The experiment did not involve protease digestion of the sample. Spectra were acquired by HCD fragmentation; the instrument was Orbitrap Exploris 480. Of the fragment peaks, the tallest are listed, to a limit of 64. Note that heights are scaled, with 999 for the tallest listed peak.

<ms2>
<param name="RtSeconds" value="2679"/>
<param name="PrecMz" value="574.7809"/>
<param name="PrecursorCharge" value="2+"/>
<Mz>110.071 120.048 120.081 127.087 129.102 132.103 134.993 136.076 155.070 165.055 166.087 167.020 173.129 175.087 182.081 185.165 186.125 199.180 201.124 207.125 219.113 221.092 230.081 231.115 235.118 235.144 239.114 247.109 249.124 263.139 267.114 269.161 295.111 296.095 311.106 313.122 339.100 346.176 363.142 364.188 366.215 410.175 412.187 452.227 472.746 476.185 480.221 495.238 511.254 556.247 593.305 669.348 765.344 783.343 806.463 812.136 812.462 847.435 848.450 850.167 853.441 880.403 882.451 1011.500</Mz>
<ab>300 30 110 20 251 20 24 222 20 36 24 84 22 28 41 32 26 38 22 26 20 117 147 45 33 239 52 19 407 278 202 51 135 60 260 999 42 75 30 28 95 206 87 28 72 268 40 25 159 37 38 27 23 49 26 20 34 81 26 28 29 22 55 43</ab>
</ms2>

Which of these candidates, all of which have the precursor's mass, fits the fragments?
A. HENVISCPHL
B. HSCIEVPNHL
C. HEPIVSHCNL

Option A, HENVISCPHL.

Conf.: very high
Identified fragments: imm(H) (110.07), y1 (132.10), a2 (239.11), b2 (267.11), y2 (269.16), b3-H2O (363.14), y3 (366.22), a4 (452.23), b4 (480.22), y5 (556.25), b5 (593.31), y6 (669.35), b7-H2O (765.34), b7 (783.34), b8 (880.40), y8 (882.45), y9 (1011.50)